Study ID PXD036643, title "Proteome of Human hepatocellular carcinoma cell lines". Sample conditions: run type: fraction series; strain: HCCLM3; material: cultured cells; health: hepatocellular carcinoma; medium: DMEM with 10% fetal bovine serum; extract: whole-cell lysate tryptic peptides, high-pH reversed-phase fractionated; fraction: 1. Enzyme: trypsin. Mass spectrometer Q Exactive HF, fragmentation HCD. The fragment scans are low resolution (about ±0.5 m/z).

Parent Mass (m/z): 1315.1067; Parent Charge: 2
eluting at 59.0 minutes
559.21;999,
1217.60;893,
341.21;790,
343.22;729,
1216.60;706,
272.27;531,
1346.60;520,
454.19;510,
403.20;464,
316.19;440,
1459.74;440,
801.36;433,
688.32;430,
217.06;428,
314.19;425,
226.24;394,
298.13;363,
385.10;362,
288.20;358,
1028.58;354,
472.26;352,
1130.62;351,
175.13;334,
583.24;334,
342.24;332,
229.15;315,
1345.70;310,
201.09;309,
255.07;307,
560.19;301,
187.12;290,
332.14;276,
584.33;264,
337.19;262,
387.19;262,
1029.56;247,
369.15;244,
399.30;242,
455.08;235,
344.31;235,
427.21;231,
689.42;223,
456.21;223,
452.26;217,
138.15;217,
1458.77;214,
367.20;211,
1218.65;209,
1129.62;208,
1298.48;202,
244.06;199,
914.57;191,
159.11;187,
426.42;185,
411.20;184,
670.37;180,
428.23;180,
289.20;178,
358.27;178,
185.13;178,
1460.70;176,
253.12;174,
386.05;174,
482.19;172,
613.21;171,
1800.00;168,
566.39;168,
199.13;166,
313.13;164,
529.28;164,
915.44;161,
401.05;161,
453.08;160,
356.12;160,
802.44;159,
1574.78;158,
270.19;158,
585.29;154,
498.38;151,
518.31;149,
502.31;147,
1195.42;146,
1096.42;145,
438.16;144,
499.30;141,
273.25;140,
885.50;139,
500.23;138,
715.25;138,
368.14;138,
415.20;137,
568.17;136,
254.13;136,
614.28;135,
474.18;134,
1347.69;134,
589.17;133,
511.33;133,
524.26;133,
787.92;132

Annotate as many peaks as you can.
175.13  y1
272.27  y2
343.22  y3
472.26  y4
559.21  y5
688.32  y6
801.36  y7
914.57  y8
1028.58  y9
1129.62  y10
1216.60  y11
1345.70  y12
1458.77  y13
229.15  b2
316.19  b3
670.37  y6-H2O
298.13  b3-H2O
427.21  b4-H2O
613.21  b6-H2O
201.09  a2
288.20  a3
560.19  y5 isotope
689.42  y6 isotope
802.44  y7 isotope
1029.56  y9 isotope

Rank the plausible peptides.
{"LDSEADAEPQDLESTNLLESEAPR": "99%"}

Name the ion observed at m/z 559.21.
Identity of m/z 559.21: y5 - the last 5 residues (SEAPR), charge 1+.

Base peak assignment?
For m/z 559.21, the assignment is y5: the last 5 residues (SEAPR), charge 1+.

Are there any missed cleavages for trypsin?
Zero.